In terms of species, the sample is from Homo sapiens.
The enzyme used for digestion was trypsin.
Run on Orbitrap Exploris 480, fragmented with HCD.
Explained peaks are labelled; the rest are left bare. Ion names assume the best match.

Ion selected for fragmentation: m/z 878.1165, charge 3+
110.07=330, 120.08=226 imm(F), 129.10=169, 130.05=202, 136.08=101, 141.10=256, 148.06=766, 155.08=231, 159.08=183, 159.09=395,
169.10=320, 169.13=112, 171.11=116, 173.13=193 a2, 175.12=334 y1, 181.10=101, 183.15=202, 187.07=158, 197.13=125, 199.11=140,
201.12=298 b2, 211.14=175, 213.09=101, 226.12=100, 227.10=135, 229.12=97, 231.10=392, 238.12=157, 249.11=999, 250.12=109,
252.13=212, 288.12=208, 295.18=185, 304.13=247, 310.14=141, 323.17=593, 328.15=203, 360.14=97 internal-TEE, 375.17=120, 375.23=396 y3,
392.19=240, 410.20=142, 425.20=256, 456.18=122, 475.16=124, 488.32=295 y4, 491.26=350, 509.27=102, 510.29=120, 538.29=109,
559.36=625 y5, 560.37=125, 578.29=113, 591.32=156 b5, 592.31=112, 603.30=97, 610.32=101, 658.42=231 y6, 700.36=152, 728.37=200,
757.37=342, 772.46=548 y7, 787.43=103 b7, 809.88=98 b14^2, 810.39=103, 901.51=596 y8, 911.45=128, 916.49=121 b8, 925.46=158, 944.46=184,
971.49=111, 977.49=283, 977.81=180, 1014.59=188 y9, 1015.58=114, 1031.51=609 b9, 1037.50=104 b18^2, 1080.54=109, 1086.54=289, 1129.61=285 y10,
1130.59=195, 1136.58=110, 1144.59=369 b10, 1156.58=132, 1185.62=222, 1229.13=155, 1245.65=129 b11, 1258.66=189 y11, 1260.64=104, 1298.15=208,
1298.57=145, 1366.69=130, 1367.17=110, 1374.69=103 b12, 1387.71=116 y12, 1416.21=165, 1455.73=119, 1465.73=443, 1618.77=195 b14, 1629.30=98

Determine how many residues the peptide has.
It contains 23 residues.

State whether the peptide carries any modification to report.
No, none to report.

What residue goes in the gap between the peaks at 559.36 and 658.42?
Between the peaks lies a gap of 99.06, matching valine (V), for which the residue mass is 99.07.

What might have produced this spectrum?
ISSFRPVEDITEEDLENVAITVR
Posterior probability: 0.99

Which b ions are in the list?
b2, b5, b7, b8, b9, b10, b11, b12, b14 and b18.

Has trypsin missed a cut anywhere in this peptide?
Missed sites: 0.

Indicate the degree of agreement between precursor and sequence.
Error in ppm: -4.4 (calculated m/z 878.1203).

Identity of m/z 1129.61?
The identity of the m/z 1129.61 peak is y10: the last 10 residues (DLENVAITVR), charge 1+.